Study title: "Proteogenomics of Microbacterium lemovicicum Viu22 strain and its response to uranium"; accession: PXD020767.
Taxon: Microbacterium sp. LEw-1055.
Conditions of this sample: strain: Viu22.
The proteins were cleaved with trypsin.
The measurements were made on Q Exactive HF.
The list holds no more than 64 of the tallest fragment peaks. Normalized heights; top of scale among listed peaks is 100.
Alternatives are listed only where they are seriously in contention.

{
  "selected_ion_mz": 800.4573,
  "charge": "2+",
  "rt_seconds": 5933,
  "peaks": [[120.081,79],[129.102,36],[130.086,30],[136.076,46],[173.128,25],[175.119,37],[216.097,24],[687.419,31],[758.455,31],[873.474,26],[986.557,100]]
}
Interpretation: VSINTVIDASVVGGLR
Confidence: high, 90%
Other possibilities: n/a
PTMs: none | Formula: C69H122N20O23 | Intensity explained: 53% | Cleavages seen: 5 of 15
Marked peaks: y10+ (986.56), y1+ (175.12), y7+ (687.42), y8+ (758.46), y9+ (873.47), int. NT (216.10)